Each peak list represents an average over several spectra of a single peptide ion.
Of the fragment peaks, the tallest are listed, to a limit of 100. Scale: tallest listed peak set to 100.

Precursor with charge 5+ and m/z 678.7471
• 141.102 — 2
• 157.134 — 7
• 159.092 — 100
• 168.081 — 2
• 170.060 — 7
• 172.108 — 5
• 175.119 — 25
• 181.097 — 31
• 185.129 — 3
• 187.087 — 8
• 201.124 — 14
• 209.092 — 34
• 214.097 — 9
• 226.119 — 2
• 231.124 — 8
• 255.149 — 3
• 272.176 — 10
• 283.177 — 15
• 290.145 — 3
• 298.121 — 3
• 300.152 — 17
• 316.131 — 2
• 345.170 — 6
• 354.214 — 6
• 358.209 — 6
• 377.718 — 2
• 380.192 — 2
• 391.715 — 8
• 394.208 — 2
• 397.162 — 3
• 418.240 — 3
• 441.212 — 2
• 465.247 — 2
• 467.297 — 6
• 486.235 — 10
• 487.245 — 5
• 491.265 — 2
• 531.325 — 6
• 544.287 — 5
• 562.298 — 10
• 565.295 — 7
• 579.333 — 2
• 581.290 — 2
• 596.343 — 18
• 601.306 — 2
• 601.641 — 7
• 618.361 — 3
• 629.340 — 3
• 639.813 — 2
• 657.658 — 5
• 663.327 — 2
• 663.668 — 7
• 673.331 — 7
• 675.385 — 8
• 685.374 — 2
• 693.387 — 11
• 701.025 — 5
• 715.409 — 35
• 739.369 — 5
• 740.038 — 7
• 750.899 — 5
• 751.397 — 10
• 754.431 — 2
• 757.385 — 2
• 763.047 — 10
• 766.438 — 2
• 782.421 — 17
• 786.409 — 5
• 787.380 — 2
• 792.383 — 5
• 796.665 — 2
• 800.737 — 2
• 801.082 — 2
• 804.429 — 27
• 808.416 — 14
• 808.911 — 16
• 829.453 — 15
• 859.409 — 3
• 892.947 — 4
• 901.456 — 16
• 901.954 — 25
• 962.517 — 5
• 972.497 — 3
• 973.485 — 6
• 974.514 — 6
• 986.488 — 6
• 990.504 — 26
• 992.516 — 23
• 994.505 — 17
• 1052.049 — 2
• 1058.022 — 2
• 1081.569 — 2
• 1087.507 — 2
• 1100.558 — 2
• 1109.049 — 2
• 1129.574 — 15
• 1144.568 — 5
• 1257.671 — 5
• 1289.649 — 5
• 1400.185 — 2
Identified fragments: 175.12 y1 +R; 290.15 y2 +D; 418.24 y3 +K; 531.33 y4 +L; 618.36 y5 +S; 715.41 y6 +P; 358.21 y6++; 829.45 y7 +N; 992.52 y8 +Y; 1129.57 y9 +H; 565.30 y9++; 1257.67 y10 +K; 629.34 y10++; 693.39 y11++ +K; 750.90 y12++ +D; 808.42 y13++ +D; 901.46 y14++ +W; 601.31 y14+++; 994.51 y15++ +W; 663.33 y15+++; 701.03 y16+++ +I; 739.37 y17+++ +D; 763.05 y18+++ +A; 800.74 y19+++ +L; 209.09 b2 +Q[-17.0265]P; 491.27 b5 +PGK; 562.30 b6 +A; 675.39 b7 +L; 804.43 b8 +E; 990.50 b9 +W; 1289.65 b12 +LAD; 974.51 y8-H2O; 892.95 y14-NH3++; 544.29 b6-H2O; 786.41 b8-H2O; 394.21 b8-NH3++; 972.50 b9-H2O; 973.49 b9-NH3; 487.25 b9-NH3++; 1058.02 b18-H2O++; 181.10 a2; 962.52 a9; 157.13 internal-AL-CO; 185.13 internal-AL; 201.12 internal-SL; 283.18 internal-PGK; 298.12 internal-EW-H2O; 300.15 internal-LAD; 316.13 internal-EW; 354.21 internal-PGKA; 467.30 internal-PGKAL; 486.24 internal-WLAD; 596.34 internal-PGKALE; 159.09 imm W; 801.08 y19+++ iso1; 808.91 y13++ iso1; 901.95 y14++ iso1
Plausible peptides:
1. Q[-17.0265]PPGKALEWLADIWWDDKKHYNPSLKDR, probability 0.99
Elemental formula: C158H229N41O43 | Monoisotopic mass: 3388.6993 Da | Bonds covered: 24 of 27 | Stretches of unproven order: Q1-P2, P3-K5

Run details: Which fragmentation method? HCD.